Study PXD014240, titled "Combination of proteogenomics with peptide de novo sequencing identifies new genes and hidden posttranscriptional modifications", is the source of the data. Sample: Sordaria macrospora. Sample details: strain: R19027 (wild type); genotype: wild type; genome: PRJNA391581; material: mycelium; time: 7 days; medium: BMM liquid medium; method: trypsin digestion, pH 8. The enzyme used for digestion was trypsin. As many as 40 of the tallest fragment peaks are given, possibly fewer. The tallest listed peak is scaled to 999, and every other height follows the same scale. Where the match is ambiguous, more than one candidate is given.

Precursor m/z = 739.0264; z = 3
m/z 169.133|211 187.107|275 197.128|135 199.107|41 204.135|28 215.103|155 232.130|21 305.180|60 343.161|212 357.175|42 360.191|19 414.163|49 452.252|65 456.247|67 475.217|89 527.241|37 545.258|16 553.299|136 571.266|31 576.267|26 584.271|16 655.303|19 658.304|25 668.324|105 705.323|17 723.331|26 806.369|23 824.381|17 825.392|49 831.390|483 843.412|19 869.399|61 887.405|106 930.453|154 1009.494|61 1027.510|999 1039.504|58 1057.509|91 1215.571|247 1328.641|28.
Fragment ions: 204.135 (y2), 305.180 (y3), 452.252 (y4), 553.299 (y5), 668.324 (y6), 831.390 (y7), 930.453 (y8), 1027.510 (y9), 1215.571 (y11), 1328.641 (y12), 215.103 (b2), 343.161 (b3), 456.247 (b4), 571.266 (b5), 658.304 (b6), 887.405 (b8), 1057.509 (b10), 1009.494 (y9-H2O), 869.399 (b8-H2O), 1039.504 (b10-H2O), 187.107 (a2), 169.133 (internal PV-CO), 197.128 (internal PV), 357.175 (internal QID), 360.191 (internal PVY), 475.217 (internal PVYN[Deamidated]), 576.267 (internal PVYN[Deamidated]T), 723.331 (internal PVYN[Deamidated]TF)
Plausible peptides:
- DVQIDSQTLGMPVYN[Deamidated]TFTGK, probability 99%
Intensity explained: 93% | Bonds covered: 16 of 19